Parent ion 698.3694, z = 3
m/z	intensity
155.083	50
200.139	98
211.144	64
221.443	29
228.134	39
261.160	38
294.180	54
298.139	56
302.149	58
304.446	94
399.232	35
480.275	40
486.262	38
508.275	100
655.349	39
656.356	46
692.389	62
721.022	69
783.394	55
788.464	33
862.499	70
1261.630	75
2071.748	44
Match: PEAPIFQVADYGIVADLFK, 90%
Modified residues: none
Precursor error: -0.8 ppm
Bond coverage: 7 of 18
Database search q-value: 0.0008
Measured neutral mass: 2092.086 Da
Specificity: one end was not made by the enzyme
Order not shown by the fragments: P1-A3, P4-I5, V8-Y11, G12-I13, V14-L17, F18-K19
Interpreted peaks:
155.083	50	n/a
200.139	98	n/a
211.144	64	n/a
221.443	29	n/a
228.134	39	n/a
261.160	38	n/a
294.180	54	y2+
298.139	56	b3+
302.149	58	n/a
304.446	94	n/a
399.232	35	n/a
480.275	40	n/a
486.262	38	n/a
508.275	100	b5+
655.349	39	b6+
656.356	46	n/a
692.389	62	y6+
721.022	69	n/a
783.394	55	b7+
788.464	33	n/a
862.499	70	y8+
1261.630	75	n/a
2071.748	44	n/a

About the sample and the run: Sampled organism(s): Homo sapiens. Experimental condition: material: cells; extract: streptavidin pull-down of biotinylated proteins. The proteins were cleaved with trypsin. The peptides were measured on Q Exactive HF. Fragment peaks have been charge-reduced to 1+ wherever their charge could be determined.